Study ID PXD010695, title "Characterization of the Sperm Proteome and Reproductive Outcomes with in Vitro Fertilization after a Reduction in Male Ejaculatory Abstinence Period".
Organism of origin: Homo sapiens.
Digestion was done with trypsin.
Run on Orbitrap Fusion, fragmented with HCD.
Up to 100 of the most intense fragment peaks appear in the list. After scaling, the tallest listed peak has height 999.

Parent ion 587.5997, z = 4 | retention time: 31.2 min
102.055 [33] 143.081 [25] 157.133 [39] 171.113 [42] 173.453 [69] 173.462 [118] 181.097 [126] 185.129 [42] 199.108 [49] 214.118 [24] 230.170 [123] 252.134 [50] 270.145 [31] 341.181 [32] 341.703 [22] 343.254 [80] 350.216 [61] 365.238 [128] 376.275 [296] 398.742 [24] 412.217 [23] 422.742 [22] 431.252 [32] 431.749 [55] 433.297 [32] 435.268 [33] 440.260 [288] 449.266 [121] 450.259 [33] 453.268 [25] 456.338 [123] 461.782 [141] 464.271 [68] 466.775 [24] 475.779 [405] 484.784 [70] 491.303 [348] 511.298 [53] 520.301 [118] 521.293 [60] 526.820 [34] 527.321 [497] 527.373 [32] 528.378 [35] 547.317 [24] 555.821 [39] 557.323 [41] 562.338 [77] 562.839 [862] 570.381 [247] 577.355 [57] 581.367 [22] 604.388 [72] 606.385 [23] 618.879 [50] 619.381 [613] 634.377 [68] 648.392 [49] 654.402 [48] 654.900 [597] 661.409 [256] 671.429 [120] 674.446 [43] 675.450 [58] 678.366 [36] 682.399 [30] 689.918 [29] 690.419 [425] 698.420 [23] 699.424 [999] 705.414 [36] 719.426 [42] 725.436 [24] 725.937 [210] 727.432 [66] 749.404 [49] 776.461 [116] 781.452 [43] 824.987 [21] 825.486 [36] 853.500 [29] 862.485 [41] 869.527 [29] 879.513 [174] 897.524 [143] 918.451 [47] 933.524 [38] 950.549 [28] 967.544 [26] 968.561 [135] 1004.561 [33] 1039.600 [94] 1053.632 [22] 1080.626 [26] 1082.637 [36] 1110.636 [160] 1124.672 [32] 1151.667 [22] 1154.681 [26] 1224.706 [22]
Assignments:
376.275: y1 +K(+229.16)
491.303: y2 +D
1124.672: y5 +K(+229.16)EF
562.839: y5²⁺
619.381: y6²⁺ +L
824.987: y10²⁺
343.254: b1 +(+229.16)-L
699.424: b5
1110.636: b9
555.821: b9²⁺
749.404: y4-H2O
547.317: b9-NH3²⁺
671.429: a5
634.377: internal K(+229.16)EF
102.055: E immonium
230.170: whole tag
825.486: y10²⁺ isotope
Peptide call: (+229.16)-LAGEVARSPLK(+229.16)EFDK(+229.16)
Estimated probability: 75%
Alternatives: something unlisted (25%)